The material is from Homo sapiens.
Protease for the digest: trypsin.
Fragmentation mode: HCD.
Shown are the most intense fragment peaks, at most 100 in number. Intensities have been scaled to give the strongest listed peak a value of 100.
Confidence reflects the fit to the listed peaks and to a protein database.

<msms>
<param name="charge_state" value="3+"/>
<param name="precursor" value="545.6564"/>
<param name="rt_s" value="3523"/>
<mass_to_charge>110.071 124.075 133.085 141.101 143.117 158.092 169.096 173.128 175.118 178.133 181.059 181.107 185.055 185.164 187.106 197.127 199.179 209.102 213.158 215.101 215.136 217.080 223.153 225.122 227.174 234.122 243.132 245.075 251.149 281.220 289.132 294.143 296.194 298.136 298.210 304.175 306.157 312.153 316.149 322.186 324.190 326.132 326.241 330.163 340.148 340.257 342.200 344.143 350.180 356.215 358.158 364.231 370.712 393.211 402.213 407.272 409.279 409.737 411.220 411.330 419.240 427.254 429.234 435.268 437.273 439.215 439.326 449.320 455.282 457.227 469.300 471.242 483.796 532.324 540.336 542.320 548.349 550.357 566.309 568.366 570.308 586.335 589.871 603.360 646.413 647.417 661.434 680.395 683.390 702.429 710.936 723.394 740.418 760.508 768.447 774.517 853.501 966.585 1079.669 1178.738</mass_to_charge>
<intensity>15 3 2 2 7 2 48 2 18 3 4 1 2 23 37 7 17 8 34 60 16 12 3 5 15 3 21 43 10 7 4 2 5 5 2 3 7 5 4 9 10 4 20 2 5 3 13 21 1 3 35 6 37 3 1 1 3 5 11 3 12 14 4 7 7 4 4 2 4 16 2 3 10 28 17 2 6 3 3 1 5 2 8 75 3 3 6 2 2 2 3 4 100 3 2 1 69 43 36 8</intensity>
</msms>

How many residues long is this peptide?
14 residues in total.

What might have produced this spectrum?
1. VDELVLLLHALLMR - high, 99%

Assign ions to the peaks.
y6 740.418; y5 603.360; y7 853.501; b2 215.101; y8 966.585; internal DE 245.075; y6++ 370.712; a2 187.106; y9 1079.669; internal DEL 358.158; internal LV 213.158; y4 532.324; internal LV-CO 185.164; internal EL 243.132; b3 344.143; internal LVL 326.241; y1 175.118; internal LL-CO 199.179; y9++ 540.336; internal EL-CO 215.136; b4 457.227; internal LL 227.174; Imm-H 110.071; y7++ 427.254; internal ELV 342.200; y3 419.240; internal DE-CO 217.080; internal ELV-H2O 324.190; y8++ 483.796; internal LH 251.149; internal LHA 322.186; y10 1178.738; y10++ 589.871; internal HA 209.102; y2 306.157; internal LLHA 435.268; internal LLH 364.231; internal DEL-H2O 340.148; internal EL-H2O 225.122; internal LVLL 439.326; y6-NH3 723.394; y2-NH3 289.132; a3 316.149; b4-H2O 439.215; internal ELVL 455.282; b3-H2O 326.132; a4 429.234; internal LLL 340.257; y11++ 646.413; internal LH-CO 223.153; y12++ 710.936; y1-NH3 158.092; y5-NH3 586.335; internal ALL 298.210; y13++ 768.447; internal HA-CO 181.107; y3-NH3 402.213

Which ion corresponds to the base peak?
m/z 740.418 = y6; the last 6 residues (HALLMR), charge 1+.